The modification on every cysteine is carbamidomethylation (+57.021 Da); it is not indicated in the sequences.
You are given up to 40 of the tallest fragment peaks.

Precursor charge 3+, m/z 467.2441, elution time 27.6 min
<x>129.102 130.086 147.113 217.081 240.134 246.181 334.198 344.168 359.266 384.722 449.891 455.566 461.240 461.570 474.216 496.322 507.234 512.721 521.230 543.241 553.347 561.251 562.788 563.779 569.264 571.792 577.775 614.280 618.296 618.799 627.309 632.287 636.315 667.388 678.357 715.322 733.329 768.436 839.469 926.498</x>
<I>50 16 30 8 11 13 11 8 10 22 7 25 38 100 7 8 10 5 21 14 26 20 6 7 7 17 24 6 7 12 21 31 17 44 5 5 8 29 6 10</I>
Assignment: KESESATNGHLVK
Confidence: 0.99
PTMs: none
Monoisotopic mass: 1398.7103 Da
Precursor error: +0.1 ppm
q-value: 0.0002
Marked peaks:
ion	m/z
y1-18	129.102
y1-17	130.086
y1	147.113
internal-ES	217.081
b2-18	240.134
y2	246.181
y6^2	334.198
y3	359.266
y7^2	384.722
precursor-18^3	461.240
precursor-17^3	461.570
b4	474.216
y4	496.322
b10-17^2	512.721
b10^2	521.230
b5-18	543.241
y5	553.347
b5	561.251
y11-18^2	562.788
b11-17^2	569.264
y11^2	571.792
b11^2	577.775
b6-18	614.280
b12-18^2	618.296
b12-17^2	618.799
b12^2	627.309
b6	632.287
y12^2	636.315
y6	667.388
b7-18	715.322
b7	733.329
y7	768.436
y8	839.469
y9	926.498

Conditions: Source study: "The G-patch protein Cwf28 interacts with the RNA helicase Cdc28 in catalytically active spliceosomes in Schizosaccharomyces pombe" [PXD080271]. The sample material stems from Schizosaccharomyces pombe. Sample conditions: strain: h- cwf28-TAP::KanMX4; genotype: Cwf28 C-terminally TAP-tagged; material: tandem affinity purification eluate from cells; treatment: bait: Cwf28-TAP; medium: YE + 5S, 32 °C; extract: tandem affinity purification, tryptic digest. The protein sample was treated with trypsin for digestion. Setup: LTQ Orbitrap Elite, HCD.